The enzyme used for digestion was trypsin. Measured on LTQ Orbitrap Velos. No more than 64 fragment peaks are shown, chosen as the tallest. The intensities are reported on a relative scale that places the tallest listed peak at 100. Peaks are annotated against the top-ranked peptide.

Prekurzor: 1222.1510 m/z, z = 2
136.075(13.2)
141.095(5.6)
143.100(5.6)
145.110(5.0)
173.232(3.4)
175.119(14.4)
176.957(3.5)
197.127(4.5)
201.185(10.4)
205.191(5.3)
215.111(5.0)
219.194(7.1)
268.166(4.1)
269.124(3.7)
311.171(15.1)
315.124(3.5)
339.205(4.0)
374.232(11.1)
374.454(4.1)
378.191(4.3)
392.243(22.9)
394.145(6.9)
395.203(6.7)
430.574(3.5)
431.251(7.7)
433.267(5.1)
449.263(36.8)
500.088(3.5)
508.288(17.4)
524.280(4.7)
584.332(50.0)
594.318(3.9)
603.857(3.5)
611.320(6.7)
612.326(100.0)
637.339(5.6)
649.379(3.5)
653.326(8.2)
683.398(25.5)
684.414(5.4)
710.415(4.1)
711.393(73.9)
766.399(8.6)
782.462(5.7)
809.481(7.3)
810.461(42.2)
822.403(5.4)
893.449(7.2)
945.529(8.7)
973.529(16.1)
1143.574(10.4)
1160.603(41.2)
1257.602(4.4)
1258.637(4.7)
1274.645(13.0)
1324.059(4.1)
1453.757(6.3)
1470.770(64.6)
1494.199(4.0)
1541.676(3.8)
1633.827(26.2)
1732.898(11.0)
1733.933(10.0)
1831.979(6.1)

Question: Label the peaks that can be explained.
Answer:
m/z 136.075: imm(Y)
m/z 175.119: y1
m/z 197.127: int(PV)
m/z 215.111: y2-NH3
m/z 268.166: int(PGL)
m/z 269.124: int(NPG)
m/z 311.171: int(PVN)
m/z 392.243: b1
m/z 395.203: y3
m/z 431.251: b2-H2O
m/z 449.263: b2
m/z 508.288: y4
m/z 524.280: int(PGLAGQ)
m/z 584.332: a3
m/z 594.318: b3-H2O
m/z 612.326: b3
m/z 637.339: y5
m/z 683.398: a4
m/z 711.393: b4
m/z 810.461: b5
m/z 822.403: y7
m/z 893.449: y8
m/z 945.529: a6
m/z 973.529: b6
m/z 1143.574: y11-NH3
m/z 1160.603: y11
m/z 1257.602: y12-NH3
m/z 1274.645: y12
m/z 1453.757: y14-NH3
m/z 1470.770: y14
m/z 1633.827: y15
m/z 1732.898: y16
m/z 1831.979: y17

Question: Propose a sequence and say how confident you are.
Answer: [iTRAQ8plex]-SGYVVYPVNPGLAGQELYGR (99%)

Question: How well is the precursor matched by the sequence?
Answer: m/z calculated: 1222.1498. Resulting error: +1.0 ppm.

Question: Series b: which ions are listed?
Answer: b1, b2, b3, b4, b5 and b6.

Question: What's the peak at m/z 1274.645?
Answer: The peak at m/z 1274.645 is y12: the last 12 residues (NPGLAGQELYGR), charge 1+.

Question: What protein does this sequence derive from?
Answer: CoA-binding domain-containing protein (PTTT1_LOCUS14080, A0A8J9X1X9), residues 43 to 62.